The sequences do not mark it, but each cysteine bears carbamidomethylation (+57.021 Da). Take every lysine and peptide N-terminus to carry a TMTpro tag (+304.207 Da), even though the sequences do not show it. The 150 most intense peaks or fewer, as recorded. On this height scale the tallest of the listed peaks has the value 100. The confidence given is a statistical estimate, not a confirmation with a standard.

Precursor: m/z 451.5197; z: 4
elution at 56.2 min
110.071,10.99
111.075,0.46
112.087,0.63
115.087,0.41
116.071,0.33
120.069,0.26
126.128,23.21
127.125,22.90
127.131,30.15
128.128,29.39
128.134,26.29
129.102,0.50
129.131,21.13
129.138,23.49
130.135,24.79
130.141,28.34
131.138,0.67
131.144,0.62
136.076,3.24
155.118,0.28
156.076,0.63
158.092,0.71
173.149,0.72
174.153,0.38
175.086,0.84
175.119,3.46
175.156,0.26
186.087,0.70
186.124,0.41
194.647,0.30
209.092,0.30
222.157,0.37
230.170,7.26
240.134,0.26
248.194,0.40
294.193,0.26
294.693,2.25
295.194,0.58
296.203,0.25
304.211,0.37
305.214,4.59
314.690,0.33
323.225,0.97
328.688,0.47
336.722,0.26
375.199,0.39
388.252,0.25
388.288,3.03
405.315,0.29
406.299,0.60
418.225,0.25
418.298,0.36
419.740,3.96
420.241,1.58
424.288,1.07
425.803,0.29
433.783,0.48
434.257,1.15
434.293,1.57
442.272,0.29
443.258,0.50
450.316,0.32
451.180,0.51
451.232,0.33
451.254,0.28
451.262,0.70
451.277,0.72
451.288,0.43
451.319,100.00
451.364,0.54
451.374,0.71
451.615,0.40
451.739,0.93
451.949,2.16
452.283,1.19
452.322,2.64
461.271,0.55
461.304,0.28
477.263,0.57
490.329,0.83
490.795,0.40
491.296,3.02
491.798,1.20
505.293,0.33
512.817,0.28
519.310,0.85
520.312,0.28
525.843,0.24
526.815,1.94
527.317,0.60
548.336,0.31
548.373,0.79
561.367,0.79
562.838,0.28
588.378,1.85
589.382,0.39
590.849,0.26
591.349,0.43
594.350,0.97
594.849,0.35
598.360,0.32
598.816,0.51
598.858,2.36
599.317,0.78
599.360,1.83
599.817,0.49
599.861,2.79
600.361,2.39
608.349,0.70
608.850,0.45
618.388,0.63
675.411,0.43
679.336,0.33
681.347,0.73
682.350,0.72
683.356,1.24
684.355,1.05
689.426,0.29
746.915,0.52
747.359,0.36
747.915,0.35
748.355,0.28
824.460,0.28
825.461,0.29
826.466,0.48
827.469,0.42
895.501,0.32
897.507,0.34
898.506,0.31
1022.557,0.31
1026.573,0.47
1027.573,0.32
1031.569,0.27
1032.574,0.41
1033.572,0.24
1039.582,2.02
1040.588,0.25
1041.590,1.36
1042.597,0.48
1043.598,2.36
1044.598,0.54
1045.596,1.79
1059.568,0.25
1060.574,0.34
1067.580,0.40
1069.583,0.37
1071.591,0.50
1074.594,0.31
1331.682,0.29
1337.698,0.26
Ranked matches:
- EKDAYHK 0.90
Modified residues: only the fixed ones
Error: -0.6 ppm
Explained intensity: 58%
Precursor neutral mass: 1802.050 Da
Residues the ladder does not order: H6-K7
Marked peaks: reporter 127.131 | reporter 128.128 | reporter 130.141 | reporter 128.134 | reporter 130.135 | reporter 129.138 | reporter 126.128 | reporter 127.125 | reporter 129.131 | immonium H 110.071 | intact tag 305.214 | immonium Y 136.076 | b3 2+ 491.296 | y2 2+ 294.693 | b4 2+ 526.815 | y2 588.378 | y1-NH3 434.293 | b3 2+ M+1 491.798 | b1 434.257 | b5 2+ 608.349 | reporter 131.138 | reporter 131.144 | b4 2+ M+1 527.317 | y2 2+ M+1 295.194 | b2 2+ 433.783 | immonium H M+1 111.075 | b5 2+ M+1 608.850 | y2 M+1 589.382

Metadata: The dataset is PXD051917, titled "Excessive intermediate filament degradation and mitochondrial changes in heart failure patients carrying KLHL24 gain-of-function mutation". The sample originates from Homo sapiens. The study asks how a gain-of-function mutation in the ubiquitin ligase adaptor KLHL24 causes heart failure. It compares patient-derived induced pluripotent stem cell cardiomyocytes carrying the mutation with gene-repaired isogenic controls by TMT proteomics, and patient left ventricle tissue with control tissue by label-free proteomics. Peptides were produced with trypsin as the protease. Fragment spectra were generated by HCD and measured on Orbitrap Exploris 480.